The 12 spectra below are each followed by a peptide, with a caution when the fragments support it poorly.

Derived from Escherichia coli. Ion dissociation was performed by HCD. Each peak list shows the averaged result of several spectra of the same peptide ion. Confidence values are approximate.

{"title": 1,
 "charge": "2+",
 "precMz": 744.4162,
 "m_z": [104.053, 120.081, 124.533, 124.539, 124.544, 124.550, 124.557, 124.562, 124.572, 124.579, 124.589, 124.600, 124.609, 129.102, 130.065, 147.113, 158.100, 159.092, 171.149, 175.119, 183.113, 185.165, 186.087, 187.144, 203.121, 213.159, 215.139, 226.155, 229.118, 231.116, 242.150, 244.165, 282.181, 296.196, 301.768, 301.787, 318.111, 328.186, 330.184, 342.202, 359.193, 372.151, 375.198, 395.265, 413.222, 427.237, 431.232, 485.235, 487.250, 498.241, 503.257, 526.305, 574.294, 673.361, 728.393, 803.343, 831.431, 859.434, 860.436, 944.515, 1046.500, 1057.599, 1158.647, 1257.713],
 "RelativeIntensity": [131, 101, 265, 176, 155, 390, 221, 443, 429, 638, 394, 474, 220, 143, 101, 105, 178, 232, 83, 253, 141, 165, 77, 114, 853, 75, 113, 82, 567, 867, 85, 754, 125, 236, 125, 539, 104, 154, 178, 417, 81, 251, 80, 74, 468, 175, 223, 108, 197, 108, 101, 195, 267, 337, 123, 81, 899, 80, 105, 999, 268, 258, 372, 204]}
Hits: {"MVVTILSAVAQAER": "99%"}
Assigned peaks:
mz,ion
175.119,y1
375.198,y3
503.257,y4
574.294,y5
673.361,y6
831.431,y8
944.515,y9
1057.599,y10
1158.647,y11
1257.713,y12
231.116,b2
330.184,b3
431.232,b4
413.222,b4-H2O
526.305,b5-H2O
203.121,a2
187.144,internal TI-CO
215.139,internal TI
242.150,internal AVA
104.053,imm M

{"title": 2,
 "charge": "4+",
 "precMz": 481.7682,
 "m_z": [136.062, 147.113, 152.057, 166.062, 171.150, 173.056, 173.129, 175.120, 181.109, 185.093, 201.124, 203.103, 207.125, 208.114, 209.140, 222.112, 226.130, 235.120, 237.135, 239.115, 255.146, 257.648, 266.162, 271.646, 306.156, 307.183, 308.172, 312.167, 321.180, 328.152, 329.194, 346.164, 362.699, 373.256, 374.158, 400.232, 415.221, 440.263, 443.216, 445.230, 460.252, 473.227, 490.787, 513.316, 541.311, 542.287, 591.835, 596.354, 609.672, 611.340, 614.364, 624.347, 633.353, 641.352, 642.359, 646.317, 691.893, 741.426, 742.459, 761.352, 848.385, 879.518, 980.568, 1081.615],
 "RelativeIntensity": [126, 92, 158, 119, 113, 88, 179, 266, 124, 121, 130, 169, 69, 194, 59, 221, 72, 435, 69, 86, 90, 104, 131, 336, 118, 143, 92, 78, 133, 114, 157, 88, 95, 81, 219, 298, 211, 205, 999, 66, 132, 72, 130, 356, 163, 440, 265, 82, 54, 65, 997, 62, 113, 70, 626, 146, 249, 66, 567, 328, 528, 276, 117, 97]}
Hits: {"PHAHVVTTTTHKTLAGPR": "99%"}
Assigned peaks:
mz,ion
175.120,y1
329.194,y3
400.232,y4
513.316,y5
614.364,y6
742.459,y7
879.518,y8
440.263,y8++
980.568,y9
490.787,y9++
1081.615,y10
541.311,y10++
591.835,y11++
642.359,y12++
691.893,y13++
741.426,y14++
609.672,y17+++
235.120,b2
306.156,b3
443.216,b4
222.112,b4++
542.287,b5
271.646,b5++
641.352,b6
321.180,b6++
255.146,y2-NH3
312.167,y3-NH3
596.354,y6-H2O
633.353,y12-H2O++
362.699,b7-H2O++
207.125,a2
415.221,a4
173.129,internal VT-CO
185.093,internal TT-H2O
201.124,internal VT
203.103,internal TT
209.140,internal HV-CO
237.135,internal HV
239.115,internal TH
266.162,internal HK
308.172,internal AHV
346.164,internal HAH
445.230,internal HAHV

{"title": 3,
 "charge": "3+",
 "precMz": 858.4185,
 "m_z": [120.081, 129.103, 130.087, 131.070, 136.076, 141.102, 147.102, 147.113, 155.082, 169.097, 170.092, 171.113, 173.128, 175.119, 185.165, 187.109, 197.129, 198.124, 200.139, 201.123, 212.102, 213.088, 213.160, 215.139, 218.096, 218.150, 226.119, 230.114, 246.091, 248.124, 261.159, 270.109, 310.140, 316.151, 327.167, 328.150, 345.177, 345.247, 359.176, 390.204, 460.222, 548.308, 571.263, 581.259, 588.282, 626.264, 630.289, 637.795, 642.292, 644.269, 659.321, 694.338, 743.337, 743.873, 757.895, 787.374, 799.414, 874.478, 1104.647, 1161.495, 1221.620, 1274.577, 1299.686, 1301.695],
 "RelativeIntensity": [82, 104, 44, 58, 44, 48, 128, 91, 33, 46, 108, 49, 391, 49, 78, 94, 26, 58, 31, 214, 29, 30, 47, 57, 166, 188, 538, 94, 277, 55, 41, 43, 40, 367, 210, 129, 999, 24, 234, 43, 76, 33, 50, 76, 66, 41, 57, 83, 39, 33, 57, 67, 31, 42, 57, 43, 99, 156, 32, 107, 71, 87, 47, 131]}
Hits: {"NMITGAAQMDGAILVVAATDGPMPQT": "90%"}
Assigned peaks:
mz,ion
248.124,y2
345.177,y3
630.289,y6
1299.686,y13
246.091,b2
359.176,b3
460.222,b4
588.282,b6
659.321,b7
787.374,b8
1161.495,b12
1274.577,b13
230.114,y2-H2O
327.167,y3-H2O
328.150,y3-NH3
571.263,b6-NH3
642.292,b7-NH3
218.096,a2
155.082,internal GP
171.113,internal VA
185.165,internal LV-CO
197.129,internal IT-H2O
198.124,internal PQ-CO
213.160,internal LV
215.139,internal IT
226.119,internal PQ
270.109,internal DGP

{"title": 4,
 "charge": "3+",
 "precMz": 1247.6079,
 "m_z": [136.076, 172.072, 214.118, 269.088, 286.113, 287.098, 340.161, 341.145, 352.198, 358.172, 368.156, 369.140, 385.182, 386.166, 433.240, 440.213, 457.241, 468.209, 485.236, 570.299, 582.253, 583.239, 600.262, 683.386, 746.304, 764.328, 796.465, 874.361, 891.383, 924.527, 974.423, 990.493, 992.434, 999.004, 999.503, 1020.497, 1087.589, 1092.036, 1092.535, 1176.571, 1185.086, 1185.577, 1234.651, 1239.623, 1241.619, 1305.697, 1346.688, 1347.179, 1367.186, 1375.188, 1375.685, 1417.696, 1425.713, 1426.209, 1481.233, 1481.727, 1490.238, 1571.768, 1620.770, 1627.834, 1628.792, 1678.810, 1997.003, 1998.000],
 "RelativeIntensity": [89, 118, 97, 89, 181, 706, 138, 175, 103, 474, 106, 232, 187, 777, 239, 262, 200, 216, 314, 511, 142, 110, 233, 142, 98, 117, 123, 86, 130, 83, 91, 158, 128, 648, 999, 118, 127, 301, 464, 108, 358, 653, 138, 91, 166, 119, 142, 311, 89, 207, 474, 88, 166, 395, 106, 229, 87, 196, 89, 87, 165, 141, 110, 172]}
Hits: {"NGN[Deamidated]VVDYQTGPIIWGEPGTNGQHAFYQLIHQGTK": "65%", "N[Deamidated]GNVVDYQTGPIIWGEPGTNGQHAFYQLIHQGTK": "30%"}
These differ only in where the modification sits.
Assigned peaks, assuming the first:
mz,ion
433.240,y4
570.299,y5
683.386,y6
796.465,y7
924.527,y8
1087.589,y9
1234.651,y10
1305.697,y11
1627.834,y14
1997.003,y18
999.004,y18++
1092.036,y20++
1185.086,y21++
1241.619,y22++
1346.688,y24++
1375.188,y25++
1425.713,y26++
1628.792,y29++
172.072,b2
287.098,b3
386.166,b4
485.236,b5
600.262,b6
891.383,b8
992.434,b9
990.493,y18-NH3++
1176.571,y21-NH3++
1481.233,y27-NH3++
269.088,b3-H2O
368.156,b4-H2O
369.140,b4-NH3
468.209,b5-NH3
582.253,b6-H2O
583.239,b6-NH3
746.304,b7-NH3
874.361,b8-NH3
974.423,b9-H2O
358.172,a4
457.241,a5
341.145,internal GEPG
136.076,imm Y
999.503,y18++ isotope
1092.535,y20++ isotope
1185.577,y21++ isotope
1347.179,y24++ isotope
1375.685,y25++ isotope
1426.209,y26++ isotope
1481.727,y27-NH3++ isotope
1998.000,y18 isotope

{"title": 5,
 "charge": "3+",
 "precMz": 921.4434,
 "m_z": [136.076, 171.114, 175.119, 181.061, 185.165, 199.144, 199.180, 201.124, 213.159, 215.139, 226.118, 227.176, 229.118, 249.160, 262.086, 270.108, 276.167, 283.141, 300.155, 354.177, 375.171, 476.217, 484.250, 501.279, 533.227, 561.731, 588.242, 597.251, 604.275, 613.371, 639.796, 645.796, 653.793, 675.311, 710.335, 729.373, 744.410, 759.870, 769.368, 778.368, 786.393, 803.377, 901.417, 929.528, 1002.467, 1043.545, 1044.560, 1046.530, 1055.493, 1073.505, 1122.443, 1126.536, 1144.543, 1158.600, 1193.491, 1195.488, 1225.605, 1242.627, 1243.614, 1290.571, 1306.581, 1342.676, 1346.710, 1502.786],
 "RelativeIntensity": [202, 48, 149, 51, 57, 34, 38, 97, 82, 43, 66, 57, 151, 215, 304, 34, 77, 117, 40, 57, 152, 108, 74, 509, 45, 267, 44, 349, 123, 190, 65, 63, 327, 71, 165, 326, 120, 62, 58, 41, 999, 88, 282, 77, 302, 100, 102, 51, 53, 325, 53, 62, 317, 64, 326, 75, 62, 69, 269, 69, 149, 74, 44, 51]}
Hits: {"NM[Oxidation]ITGAAQ[Deamidated]M[Oxidation]DGAILVVAATDGPMPQTR": "98%"}
Assigned peaks:
mz,ion
175.119,y1
276.167,y2
501.279,y4
729.373,y6
786.393,y7
901.417,y8
1002.467,y9
1073.505,y10
1144.543,y11
1243.614,y12
1342.676,y13
262.086,b2
375.171,b3
476.217,b4
604.275,b6
675.311,b7
484.250,y4-NH3
769.368,y7-NH3
1055.493,y10-H2O
1126.536,y11-H2O
1225.605,y12-H2O
171.114,internal VA
185.165,internal LV-CO
199.144,internal VV
199.180,internal IL-CO
213.159,internal LV
215.139,internal IT
226.118,internal PQ
227.176,internal IL
270.108,internal DGP

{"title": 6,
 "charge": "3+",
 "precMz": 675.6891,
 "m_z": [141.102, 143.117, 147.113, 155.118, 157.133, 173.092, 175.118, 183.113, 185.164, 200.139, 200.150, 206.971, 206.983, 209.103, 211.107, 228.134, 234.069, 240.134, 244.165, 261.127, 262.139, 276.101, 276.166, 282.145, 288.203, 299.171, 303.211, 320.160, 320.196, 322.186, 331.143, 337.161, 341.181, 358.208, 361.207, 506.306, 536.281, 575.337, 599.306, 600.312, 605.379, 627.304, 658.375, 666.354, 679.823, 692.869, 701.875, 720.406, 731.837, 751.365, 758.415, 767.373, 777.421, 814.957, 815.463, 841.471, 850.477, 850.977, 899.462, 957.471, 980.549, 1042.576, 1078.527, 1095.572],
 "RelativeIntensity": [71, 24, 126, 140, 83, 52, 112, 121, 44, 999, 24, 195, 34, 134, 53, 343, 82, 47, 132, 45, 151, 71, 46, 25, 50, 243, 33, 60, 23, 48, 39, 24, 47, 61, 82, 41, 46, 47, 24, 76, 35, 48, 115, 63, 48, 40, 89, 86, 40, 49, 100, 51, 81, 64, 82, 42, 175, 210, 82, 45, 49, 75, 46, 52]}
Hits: {"NIAIIAHVDH[Phospho]GKTTLVDK": "90%"}
Assigned peaks:
mz,ion
147.113,y1
262.139,y2
361.207,y3
575.337,y5
1078.527,y9
899.462,y16++
228.134,b2
299.171,b3
658.375,y6-H2O
211.107,b2-NH3
282.145,b3-NH3
767.373,b14-H2O++
200.139,a2
209.103,internal AH
322.186,internal IAH

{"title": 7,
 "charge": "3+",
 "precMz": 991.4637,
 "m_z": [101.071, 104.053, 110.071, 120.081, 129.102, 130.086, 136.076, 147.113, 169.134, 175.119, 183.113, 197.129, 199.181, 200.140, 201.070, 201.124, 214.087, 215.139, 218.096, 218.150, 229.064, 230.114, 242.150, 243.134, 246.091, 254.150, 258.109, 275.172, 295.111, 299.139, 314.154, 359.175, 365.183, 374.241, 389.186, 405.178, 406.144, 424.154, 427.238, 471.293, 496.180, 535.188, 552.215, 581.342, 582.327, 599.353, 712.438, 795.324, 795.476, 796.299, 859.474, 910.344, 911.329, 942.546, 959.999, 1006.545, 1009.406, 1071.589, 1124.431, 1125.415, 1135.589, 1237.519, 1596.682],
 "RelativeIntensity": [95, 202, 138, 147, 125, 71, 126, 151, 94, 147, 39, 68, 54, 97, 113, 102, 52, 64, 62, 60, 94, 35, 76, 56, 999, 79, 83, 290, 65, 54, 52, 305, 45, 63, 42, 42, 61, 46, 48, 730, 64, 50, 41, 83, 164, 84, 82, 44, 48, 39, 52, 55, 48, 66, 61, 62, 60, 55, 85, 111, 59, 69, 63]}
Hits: {"MNIIN[Deamidated]GGEHADNN[Deamidated]VDIQEFM[Oxidation]IQPVGAK": "50%", "MNIIN[Deamidated]GGEHADN[Deamidated]NVDIQEFM[Oxidation]IQPVGAK": "40%", "MNIINGGEHADN[Deamidated]N[Deamidated]VDIQEFM[Oxidation]IQPVGAK": "10%"}
These differ only in where the modification sits.
Assigned peaks, assuming the first:
mz,ion
147.113,y1
218.150,y2
275.172,y3
374.241,y4
471.293,y5
599.353,y6
712.438,y7
859.474,y8
1006.545,y9
1135.589,y10
246.091,b2
359.175,b3
129.102,y1-H2O
130.086,y1-NH3
200.140,y2-H2O
201.124,y2-NH3
582.327,y6-NH3
795.476,y8-CH4SO
942.546,y9-CH4SO
1071.589,y10-CH4SO
229.064,b2-NH3
218.096,a2
169.134,internal PV-CO
197.129,internal PV
230.114,internal QE-CO
242.150,internal IQ
254.150,internal PVG
258.109,internal QE
295.111,internal FM[Oxidation]
389.186,internal M[Oxidation]IQ
405.178,internal QEF
406.144,internal EFM[Oxidation]-H2O
424.154,internal EFM[Oxidation]
552.215,internal QEFM[Oxidation]
101.071,imm Q
104.053,imm M
110.071,imm H
120.081,imm F

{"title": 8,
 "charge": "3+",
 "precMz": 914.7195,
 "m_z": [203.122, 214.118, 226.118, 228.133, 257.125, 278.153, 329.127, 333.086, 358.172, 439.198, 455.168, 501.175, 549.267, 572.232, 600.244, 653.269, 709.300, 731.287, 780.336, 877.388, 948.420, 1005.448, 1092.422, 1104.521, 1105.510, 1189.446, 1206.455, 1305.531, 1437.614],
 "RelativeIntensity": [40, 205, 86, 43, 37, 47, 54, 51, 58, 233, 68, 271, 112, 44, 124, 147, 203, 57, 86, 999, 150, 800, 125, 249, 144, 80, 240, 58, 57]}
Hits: {"NVGSFDNNDEN[Deamidated]VGSGMVGAPAC[Carbamidomethyl]GDVMK": "55%", "NVGSFDN[Deamidated]NDENVGSGMVGAPAC[Carbamidomethyl]GDVMK": "15%", "NVGSFDNN[Deamidated]DENVGSGMVGAPAC[Carbamidomethyl]GDVMK": "15%"}
These differ only in where the modification sits.
Assigned peaks, assuming the first:
mz,ion
278.153,y2
549.267,y5
709.300,y6
780.336,y7
877.388,y8
439.198,y8++
948.420,y9
1005.448,y10
1104.521,y11
214.118,b2
358.172,b4
1092.422,b10
1189.446,b11-H2O
226.118,internal GAP
228.133,internal VGA
329.127,internal PAC[Carbamidomethyl]
333.086,internal C[Carbamidomethyl]GD
501.175,internal PAC[Carbamidomethyl]GD
600.244,internal PAC[Carbamidomethyl]GDV
1105.510,y11 isotope

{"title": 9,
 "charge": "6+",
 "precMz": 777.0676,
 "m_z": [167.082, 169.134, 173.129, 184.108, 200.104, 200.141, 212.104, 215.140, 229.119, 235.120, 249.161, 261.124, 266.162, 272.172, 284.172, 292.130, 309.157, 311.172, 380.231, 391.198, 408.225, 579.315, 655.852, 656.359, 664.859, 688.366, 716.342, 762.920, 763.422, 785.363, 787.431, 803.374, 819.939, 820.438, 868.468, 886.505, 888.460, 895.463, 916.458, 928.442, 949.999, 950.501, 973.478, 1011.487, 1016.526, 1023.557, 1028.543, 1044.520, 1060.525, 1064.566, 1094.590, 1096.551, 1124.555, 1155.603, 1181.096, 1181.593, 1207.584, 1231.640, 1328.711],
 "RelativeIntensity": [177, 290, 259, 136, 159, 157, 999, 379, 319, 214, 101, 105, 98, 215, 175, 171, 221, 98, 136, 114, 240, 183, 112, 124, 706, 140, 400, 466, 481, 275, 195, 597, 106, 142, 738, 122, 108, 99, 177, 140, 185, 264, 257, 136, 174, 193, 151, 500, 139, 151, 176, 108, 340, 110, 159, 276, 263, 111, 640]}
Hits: {"MREIADSIGAYLFVDMAHVAGLVAAGVYPN[Deamidated]PVPHAHVVTTTTHK": "90%"}
Assigned peaks:
mz,ion
284.172,y2
688.366,y6
787.431,y7
886.505,y8
1023.557,y9
1094.590,y10
1231.640,y11
1328.711,y12
664.859,y12++
762.920,y14++
820.438,y15++
950.501,y17++
1028.543,y19++
716.342,b6
803.374,b7
916.458,b8
973.478,b9
1044.520,b10
1207.584,b11
1060.525,b19++
1124.555,b21++
1181.096,b22++
266.162,y2-H2O
184.108,y3-H2O++
235.120,y4-NH3++
655.852,y12-H2O++
785.363,b7-H2O
888.460,a8
1016.526,a10
200.104,internal AAG
261.124,internal YP
292.130,internal GAY
391.198,internal AGVY
656.359,y12-H2O++ isotope
763.422,y14++ isotope
1181.593,b22++ isotope

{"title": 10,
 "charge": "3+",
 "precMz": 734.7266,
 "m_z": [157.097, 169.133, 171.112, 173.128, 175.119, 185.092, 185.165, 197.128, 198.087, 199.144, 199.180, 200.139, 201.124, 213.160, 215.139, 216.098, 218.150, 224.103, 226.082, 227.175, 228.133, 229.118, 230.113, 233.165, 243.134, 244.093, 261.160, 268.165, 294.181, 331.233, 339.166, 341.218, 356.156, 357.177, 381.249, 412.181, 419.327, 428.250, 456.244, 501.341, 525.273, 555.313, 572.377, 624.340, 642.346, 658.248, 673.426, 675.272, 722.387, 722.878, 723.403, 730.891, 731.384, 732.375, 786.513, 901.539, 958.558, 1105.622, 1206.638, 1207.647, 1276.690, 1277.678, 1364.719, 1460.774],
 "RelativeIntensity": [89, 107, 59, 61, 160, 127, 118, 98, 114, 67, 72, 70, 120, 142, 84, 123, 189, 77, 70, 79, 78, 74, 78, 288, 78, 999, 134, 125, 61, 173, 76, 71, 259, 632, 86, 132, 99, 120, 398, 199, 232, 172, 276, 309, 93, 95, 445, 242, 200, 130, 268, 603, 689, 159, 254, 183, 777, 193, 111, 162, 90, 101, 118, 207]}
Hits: {"N[Deamidated]QLVVSVPSGN[Deamidated]FGDLTAGLLAK": "99%"}
Assigned peaks:
mz,ion
218.150,y2
331.233,y3
501.341,y5
572.377,y6
673.426,y7
786.513,y8
901.539,y9
958.558,y10
1105.622,y11
1277.678,y13
1364.719,y14
731.384,y15++
244.093,b2
357.177,b3
456.244,b4
555.313,b5
642.346,b6
200.139,y2-H2O
201.124,y2-NH3
722.878,y15-NH3++
226.082,b2-H2O
339.166,b3-H2O
624.340,b6-H2O
723.403,b7-H2O
216.098,a2
428.250,a4
157.097,internal PS-CO
169.133,internal VP-CO
171.112,internal GL
185.092,internal PS
185.165,internal LV-CO
197.128,internal VP
199.144,internal VV
199.180,internal LL-CO
213.160,internal LV
215.139,internal LT
227.175,internal LL
229.118,internal DL
230.113,internal TAG
341.218,internal QLV

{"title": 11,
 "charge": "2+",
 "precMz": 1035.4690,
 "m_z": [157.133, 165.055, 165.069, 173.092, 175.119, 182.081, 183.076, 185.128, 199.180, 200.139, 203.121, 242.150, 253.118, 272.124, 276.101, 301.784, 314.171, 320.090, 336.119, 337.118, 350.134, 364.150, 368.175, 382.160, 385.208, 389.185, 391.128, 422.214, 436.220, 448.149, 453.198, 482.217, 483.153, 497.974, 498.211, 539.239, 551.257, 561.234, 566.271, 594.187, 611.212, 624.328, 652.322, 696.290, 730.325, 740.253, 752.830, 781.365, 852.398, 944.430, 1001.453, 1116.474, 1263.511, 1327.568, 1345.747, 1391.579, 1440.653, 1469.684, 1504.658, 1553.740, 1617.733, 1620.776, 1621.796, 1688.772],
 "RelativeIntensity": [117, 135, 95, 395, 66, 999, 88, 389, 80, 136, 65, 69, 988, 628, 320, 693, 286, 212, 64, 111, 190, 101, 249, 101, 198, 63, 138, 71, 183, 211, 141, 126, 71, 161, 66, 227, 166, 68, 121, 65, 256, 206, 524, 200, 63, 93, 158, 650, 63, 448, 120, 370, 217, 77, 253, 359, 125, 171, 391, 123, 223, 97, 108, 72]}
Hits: {"MVHNGIEYGDM[Oxidation]QLIAEAY": "99%"}
Assigned peaks:
mz,ion
182.081,y1
253.118,y2
382.160,y3
453.198,y4
368.175,b3
482.217,b4
539.239,b5
652.322,b6
781.365,b7
944.430,b8
1001.453,b9
1116.474,b10
1263.511,b11
1391.579,b12
696.290,b12++
1504.658,b13
752.830,b13++
1617.733,b14
1688.772,b15
364.150,y3-H2O
1327.568,b12-CH4SO
1440.653,b13-CH4SO
1553.740,b14-CH4SO
203.121,a2
624.328,a6
157.133,internal IA-CO
185.128,internal IA
242.150,internal QL
272.124,internal AEA
276.101,internal M[Oxidation]Q
314.171,internal IAE
320.090,internal GDM[Oxidation]
336.119,internal YGD
350.134,internal EYG
385.208,internal IAEA
389.185,internal M[Oxidation]QL
391.128,internal DM[Oxidation]Q
422.214,internal HNGI
448.149,internal GDM[Oxidation]Q
483.153,internal YGDM[Oxidation]

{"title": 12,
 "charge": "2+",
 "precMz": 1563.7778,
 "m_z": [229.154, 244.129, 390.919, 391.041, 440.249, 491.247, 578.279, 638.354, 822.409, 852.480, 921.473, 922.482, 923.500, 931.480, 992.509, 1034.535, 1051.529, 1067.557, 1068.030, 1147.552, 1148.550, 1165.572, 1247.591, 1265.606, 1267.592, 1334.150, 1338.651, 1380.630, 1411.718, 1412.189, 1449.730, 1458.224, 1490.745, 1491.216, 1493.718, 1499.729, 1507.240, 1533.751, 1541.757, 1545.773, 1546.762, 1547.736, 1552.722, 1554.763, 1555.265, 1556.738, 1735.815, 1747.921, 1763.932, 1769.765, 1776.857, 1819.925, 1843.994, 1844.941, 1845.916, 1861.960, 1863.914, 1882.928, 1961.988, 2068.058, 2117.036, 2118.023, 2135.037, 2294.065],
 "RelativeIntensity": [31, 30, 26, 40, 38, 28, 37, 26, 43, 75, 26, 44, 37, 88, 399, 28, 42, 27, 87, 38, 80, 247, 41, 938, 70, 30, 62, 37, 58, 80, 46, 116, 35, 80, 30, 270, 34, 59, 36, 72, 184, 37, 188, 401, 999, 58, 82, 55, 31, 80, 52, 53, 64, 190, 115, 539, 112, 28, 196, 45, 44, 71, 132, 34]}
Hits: {"NPRPTRAEAGDVANAILDGTDAVMLSGESAK": "90%", "NPRPTRAEAGDVANIALDGTDAVMLSGESAK": "5%"}
The peaks leave doubt about the order of one residue pair.
Assigned peaks, assuming the first:
mz,ion
491.247,y5
578.279,y6
822.409,y8
921.473,y9
992.509,y10
1265.606,y13
1380.630,y14
1493.718,y15
1961.988,y20
1458.224,y29++
922.482,b8
1165.572,b11
1449.730,b14
1861.960,b18
931.480,b18++
2135.037,b21
1068.030,b21++
1490.745,b30++
1845.916,y19-NH3
1147.552,b11-H2O
1148.550,b11-NH3
1844.941,b18-NH3
2117.036,b21-H2O
2118.023,b21-NH3
1338.651,b27-NH3++
1554.763,p-H2O++
1555.265,p-NH3++
923.500,b8 isotope